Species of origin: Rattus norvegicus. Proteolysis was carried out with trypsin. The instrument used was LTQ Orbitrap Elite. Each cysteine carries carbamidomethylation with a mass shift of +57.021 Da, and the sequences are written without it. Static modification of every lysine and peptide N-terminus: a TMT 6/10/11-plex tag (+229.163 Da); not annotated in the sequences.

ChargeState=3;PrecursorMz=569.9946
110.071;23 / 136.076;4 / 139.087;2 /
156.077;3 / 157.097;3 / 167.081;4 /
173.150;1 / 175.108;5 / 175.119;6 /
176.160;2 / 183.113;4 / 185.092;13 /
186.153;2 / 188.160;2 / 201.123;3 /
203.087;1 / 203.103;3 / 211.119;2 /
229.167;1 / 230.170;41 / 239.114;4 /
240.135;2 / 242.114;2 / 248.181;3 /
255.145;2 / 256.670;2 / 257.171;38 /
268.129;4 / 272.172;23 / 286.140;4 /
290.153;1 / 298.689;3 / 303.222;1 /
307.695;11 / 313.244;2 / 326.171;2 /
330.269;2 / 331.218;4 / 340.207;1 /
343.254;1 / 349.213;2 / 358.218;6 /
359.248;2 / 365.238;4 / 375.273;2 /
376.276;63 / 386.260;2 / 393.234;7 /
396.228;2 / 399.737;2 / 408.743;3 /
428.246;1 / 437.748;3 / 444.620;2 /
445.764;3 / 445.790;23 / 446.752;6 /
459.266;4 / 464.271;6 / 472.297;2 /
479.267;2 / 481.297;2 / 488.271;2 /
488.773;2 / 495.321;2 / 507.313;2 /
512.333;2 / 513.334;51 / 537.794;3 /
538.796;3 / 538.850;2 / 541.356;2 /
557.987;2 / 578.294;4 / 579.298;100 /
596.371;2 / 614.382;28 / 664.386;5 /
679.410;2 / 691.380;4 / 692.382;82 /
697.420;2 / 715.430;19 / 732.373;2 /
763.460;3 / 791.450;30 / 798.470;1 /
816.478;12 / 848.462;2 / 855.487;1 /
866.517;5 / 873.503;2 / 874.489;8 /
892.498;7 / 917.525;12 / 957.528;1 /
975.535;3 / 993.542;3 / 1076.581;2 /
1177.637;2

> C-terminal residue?
K, lysine.

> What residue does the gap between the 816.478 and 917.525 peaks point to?
Difference 101.047, in line with threonine (T) (residue mass 101.048).

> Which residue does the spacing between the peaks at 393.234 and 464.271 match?
Here the gap is 71.037, a match for alanine (A) with its residue mass of 71.037.

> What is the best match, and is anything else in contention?
1) YADIVTTTTHK (99%)

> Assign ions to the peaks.
376.276 = y1+, 513.334 = y2+, 257.171 = y2++, 614.382 = y3+, 307.695 = y3++, 715.430 = y4+, 358.218 = y4++, 816.478 = y5+, 408.743 = y5++, 917.525 = y6+, 459.266 = y6++, 393.234 = b1+, 464.271 = b2+, 579.298 = b3+, 692.382 = b4+, 791.450 = b5+, 892.498 = b6+, 993.542 = b7+, 359.248 = y1-NH3+, 495.321 = y2-H2O+, 596.371 = y3-H2O+, 298.689 = y3-H2O++, 697.420 = y4-H2O+, 349.213 = y4-H2O++, 798.470 = y5-H2O+, 399.737 = y5-H2O++, 874.489 = b6-H2O+, 975.535 = b7-H2O+, 1076.581 = b8-H2O+, 1177.637 = b9-H2O+, 365.238 = a1+, 664.386 = a4+, 763.460 = a5+, 175.108 = int(TT-CO), 183.113 = int(VT-H2O), 185.092 = int(TT-H2O), 201.123 = int(VT), 203.103 = int(TT), 211.119 = int(TH-CO), 239.114 = int(TH), 110.071 = imm. H, 136.076 = imm. Y, 230.170 = cleaved tag

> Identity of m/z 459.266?
m/z 459.266, ion y6++, the last 6 residues (TTTTHK), charge 2+.

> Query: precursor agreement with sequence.
Theoretical m/z 569.9942; mass error +0.6 ppm.

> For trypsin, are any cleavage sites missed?
Count: 0.